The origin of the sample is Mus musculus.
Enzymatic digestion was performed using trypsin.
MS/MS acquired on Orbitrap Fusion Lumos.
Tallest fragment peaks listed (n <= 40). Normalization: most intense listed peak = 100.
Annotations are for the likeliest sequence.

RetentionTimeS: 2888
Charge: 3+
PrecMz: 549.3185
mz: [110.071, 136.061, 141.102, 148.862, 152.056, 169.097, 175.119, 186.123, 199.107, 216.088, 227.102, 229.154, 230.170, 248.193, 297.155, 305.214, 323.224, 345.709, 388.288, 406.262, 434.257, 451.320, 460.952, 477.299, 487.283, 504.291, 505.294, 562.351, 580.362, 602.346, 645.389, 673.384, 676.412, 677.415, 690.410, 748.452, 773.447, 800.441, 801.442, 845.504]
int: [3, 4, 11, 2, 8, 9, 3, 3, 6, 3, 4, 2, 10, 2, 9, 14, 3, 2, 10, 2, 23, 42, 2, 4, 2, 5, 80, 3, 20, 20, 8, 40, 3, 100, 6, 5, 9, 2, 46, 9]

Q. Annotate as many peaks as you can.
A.
451.320	y1 +K[TMTpro]
580.362	y2 +E
677.415	y3 +P
748.452	y4 +A
845.504	y5 +P
487.283	y6²⁺ +Q
434.257	b1 +[TMTpro]-E
505.294	b2 +A
602.346	b3 +P
673.384	b4 +A
801.442	b5 +Q
562.351	y2-H2O
406.262	a1
477.299	a2
645.389	a4
773.447	a5
141.102	int(AP-CO)
169.097	int(AP)
199.107	int(PE-CO)
227.102	int(PE)
297.155	int(PAQ)
305.214	intact tag

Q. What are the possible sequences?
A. [TMTpro]-EAPAQPAPEK[TMTpro] (high, 99%)

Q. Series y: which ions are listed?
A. y1, y2, y3, y4, y5 and y6.

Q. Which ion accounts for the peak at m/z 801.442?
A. At m/z 801.442 the ion is b5, which denotes the first 5 residues (EAPAQ), charge 1+.

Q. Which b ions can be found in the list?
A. b1, b2, b3, b4 and b5.